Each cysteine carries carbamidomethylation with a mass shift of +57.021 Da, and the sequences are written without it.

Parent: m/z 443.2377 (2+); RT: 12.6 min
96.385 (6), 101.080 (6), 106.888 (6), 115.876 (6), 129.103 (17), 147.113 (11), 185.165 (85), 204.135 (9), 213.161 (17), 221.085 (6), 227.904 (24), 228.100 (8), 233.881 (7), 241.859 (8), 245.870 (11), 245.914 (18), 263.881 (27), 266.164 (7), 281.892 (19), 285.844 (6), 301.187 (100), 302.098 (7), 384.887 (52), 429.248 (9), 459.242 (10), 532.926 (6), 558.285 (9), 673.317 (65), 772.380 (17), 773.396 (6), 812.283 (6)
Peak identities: 129.103 (y1-H2O), 147.113 (y1), 185.165 (a2), 204.135 (y2), 213.161 (b2), 301.187 (y3), 302.098 (internal-DEG), 429.248 (y5), 558.285 (y6), 673.317 (y7), 772.380 (y8)
Sequence: LVDEGAPGK - firm, 99%
Theoretical neutral mass: 884.4603 Da
Precursor error: +0.6 ppm
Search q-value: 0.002
Protein match: Microtubule-associated protein tau (MAPT, P10636)
Species: Homo sapiens
Precursor neutral mass: 884.461 Da
Termini: one end was not made by the enzyme
Residues whose order the peaks leave open: G5-A6

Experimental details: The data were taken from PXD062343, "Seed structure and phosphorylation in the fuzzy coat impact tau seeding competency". The biological material was derived from Homo sapiens. The study asks how tau filament core structure and phosphorylation of the disordered fuzzy coat affect tau seeding in primary neurons and mice. For the proteomics part, tau was phosphorylated in vitro with single kinases (CK1 delta, GSK3 beta, SAPK4) or a combination of all three. Excised gel bands were analysed by LC-MS/MS to map phosphorylation sites against untreated tau, with one run per treatment. Conditions of this sample: treatment: GSK3 beta kinase. Protein cleavage by trypsin. The instrument in this experiment was Orbitrap Exploris 480; ions were fragmented by HCD.